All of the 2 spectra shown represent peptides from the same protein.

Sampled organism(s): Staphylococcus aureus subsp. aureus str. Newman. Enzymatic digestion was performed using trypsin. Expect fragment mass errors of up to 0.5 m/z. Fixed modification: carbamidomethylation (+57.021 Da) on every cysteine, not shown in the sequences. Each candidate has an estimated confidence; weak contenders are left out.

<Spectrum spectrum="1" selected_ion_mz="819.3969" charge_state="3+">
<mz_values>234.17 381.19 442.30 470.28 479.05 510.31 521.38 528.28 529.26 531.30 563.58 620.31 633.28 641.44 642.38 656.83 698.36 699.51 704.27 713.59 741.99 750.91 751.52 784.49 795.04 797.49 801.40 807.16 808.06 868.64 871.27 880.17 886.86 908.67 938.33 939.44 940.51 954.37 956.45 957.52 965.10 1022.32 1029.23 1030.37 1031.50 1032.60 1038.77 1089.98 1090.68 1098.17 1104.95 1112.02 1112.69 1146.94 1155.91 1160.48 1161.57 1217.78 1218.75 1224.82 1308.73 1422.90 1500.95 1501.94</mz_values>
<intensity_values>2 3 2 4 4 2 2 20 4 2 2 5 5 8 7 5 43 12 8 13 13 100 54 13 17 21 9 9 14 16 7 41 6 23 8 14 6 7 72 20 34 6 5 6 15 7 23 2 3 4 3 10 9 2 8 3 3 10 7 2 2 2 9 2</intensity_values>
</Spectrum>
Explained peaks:
234.17	y2 +SK
381.19	y3 +F
528.28	y4 +F
641.44	y5 +L
698.36	y6 +G
797.49	y7 +V
868.64	y8 +A
1031.50	y9 +Y
1160.48	y10 +E
1217.78	y11 +G
1500.95	y14 +PGE
750.91	y14^2+
956.45	b8
620.31	b11^2+ +PGE
713.59	b13^2+ +GE
795.04	b14^2+ +Y
880.17	b16^2+ +AV
908.67	b17^2+ +G
965.10	b18^2+ +L
1038.77	b19^2+ +F
1112.02	b20^2+ +F
741.99	y14-H2O^2+
939.44	b8-NH3
938.33	y17^2+ or b8-H2O
529.26	y4 13C
699.51	y6 13C
940.51	b8-NH3 13C
957.52	b8 13C
1032.60	y9 13C
1218.75	y11 13C
1501.94	y14 13C
Proposed peptides:
- QHVTDFDIPGEGEYAVGLFFSK	99%

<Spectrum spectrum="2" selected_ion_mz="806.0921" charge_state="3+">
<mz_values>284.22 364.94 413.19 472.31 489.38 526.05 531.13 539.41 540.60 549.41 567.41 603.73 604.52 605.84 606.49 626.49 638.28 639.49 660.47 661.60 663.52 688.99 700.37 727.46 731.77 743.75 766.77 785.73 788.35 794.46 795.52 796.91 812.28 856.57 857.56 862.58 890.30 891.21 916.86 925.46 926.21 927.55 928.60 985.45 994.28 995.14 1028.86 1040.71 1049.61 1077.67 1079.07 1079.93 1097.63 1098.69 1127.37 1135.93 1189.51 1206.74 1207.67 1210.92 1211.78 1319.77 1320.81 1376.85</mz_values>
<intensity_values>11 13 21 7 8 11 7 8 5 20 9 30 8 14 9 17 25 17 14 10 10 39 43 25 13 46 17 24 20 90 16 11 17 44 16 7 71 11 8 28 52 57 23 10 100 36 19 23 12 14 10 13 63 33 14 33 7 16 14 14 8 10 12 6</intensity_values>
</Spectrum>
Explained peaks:
489.38	y4
626.49	y5 +H
727.46	y6 +T
856.57	y7 +E
927.55	y8 +A
1040.71	y9 +L
1097.63	y10 +G
605.84	y11^2+ +I
812.28	y14^2+ +PWE
890.30	y16^2+ +GV
925.46	y17^2+ +A
994.28	y18^2+ +H
743.75	y20^3+ +IQ
567.41	b5
638.28	b6 +A
794.46	b8 +GV
1077.67	b10 +PW
1206.74	b11 +E
603.73	b11^2+
1319.77	b12 +I
660.47	b12^2+
1376.85	b13 +G
688.99	b13^2+
1028.86	b19^2+
1079.07	b20^2+ +T
1135.93	b21^2+ +L
472.31	y4-NH3
413.19	b4-NH3
1189.51	b11-NH3
284.22	b3-H2O or b5^2+
549.41	y10^2+ or b5-H2O
795.52	b8 13C
857.56	y7 13C
928.60	y8 13C
1098.69	y10 13C
1207.67	b11 13C
Proposed peptides:
- TSIQHAGVPWEIGLAETHQTLK	99%

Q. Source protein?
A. Glutamate synthase, large subunit (gltB, A0A0H3KEH4).

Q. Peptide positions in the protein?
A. QHVTDFDIPGEGEYAVGLFFSK (76-97), TSIQHAGVPWEIGLAETHQTLK (1033-1054).

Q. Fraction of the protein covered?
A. The covered part amounts to 44 of 1499 residues (3%).